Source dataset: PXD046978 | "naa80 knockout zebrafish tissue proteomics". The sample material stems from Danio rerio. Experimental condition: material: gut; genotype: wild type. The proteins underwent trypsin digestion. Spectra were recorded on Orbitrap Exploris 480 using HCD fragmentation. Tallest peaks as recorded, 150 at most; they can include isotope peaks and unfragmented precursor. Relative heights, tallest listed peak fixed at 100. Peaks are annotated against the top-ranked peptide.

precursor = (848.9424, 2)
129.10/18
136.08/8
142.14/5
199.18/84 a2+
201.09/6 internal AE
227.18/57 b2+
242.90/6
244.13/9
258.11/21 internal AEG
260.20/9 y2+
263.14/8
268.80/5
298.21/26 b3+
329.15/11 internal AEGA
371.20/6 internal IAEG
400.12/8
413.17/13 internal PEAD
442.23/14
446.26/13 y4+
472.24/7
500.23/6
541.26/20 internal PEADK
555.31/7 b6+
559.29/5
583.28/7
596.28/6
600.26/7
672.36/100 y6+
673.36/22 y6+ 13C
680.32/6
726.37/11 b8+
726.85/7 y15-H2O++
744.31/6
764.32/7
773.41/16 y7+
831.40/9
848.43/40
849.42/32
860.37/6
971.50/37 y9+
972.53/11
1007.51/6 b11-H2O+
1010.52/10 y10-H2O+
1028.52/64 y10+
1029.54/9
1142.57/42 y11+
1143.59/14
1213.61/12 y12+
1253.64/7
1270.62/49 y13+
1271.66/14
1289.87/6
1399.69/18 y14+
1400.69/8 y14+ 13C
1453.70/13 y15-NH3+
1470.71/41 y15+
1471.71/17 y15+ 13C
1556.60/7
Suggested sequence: IIAEGANGPTTPEADKI (very strong)
Molecular formula: C73H121N19O27
Precursor error: +1.4 ppm
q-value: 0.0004
From protein: Glutamate dehydrogenase 1, mitochondrial (glud1a, Q6NZ29)
Position in protein: 386-402
Organism: Danio rerio
Cleavage: one end was not made by the enzyme
Residues the ladder does not order: P9-T10, P12-E13, A14-D15, K16-I17